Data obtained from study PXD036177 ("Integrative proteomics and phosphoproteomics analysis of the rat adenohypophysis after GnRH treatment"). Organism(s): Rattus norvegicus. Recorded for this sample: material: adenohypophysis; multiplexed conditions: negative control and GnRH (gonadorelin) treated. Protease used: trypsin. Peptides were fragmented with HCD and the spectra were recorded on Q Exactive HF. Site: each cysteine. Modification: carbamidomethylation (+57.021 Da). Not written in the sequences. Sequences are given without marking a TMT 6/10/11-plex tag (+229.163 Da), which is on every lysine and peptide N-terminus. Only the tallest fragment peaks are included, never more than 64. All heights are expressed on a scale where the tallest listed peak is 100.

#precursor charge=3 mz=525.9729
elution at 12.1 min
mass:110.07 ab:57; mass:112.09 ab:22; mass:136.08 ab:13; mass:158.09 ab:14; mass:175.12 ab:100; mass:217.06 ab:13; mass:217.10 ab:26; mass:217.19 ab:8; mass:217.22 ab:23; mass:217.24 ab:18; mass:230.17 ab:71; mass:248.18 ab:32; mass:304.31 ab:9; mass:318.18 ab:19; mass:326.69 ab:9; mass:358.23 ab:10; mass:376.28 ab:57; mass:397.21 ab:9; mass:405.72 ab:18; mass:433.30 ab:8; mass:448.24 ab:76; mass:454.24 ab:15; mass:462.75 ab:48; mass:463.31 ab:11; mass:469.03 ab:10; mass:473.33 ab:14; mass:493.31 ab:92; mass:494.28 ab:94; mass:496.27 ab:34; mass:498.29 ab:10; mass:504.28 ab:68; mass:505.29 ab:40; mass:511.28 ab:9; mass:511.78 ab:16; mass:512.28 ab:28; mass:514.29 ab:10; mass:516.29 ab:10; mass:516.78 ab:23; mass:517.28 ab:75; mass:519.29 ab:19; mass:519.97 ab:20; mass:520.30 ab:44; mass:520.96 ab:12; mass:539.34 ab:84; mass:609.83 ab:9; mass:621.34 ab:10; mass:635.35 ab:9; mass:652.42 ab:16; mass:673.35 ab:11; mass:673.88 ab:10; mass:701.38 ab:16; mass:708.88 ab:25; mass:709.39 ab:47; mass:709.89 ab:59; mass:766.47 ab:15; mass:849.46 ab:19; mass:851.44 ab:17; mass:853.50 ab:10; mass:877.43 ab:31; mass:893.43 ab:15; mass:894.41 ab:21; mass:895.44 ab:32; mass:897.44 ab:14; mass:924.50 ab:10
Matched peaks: {"376.28": "y(1) +K", "539.34": "y(2) +Y", "652.42": "y(3) +I", "766.47": "y(4) +N", "853.50": "y(5) +S", "326.69": "b(3)²⁺ +REH", "405.72": "b(5)²⁺ +AS", "462.75": "b(6)²⁺ +N", "519.29": "b(7)²⁺ +I", "498.29": "b(2)-NH3", "635.35": "b(3)-NH3", "318.18": "b(3)-NH3²⁺", "397.21": "b(5)-NH3²⁺", "454.24": "b(6)-NH3²⁺", "519.97": "prec-H2O³⁺", "520.30": "prec-NH3³⁺", "110.07": "imm H", "112.09": "imm R-NH3", "136.08": "imm Y", "230.17": "intact tag"}
Proposed peptide: REHASNIYK (0.99)
Formula: C64[13C]8H116N18[15N]2O19
Monoisotopic mass: 1574.8935 Da
Precursor mass error: +2.2 ppm
Share of listed intensity explained: 32%
Bonds covered: 6 of 8
Protein match: CD151 antigen (Cd151, Q9QZA6)
Species: Rattus norvegicus
Stretches of unproven order: R1-H3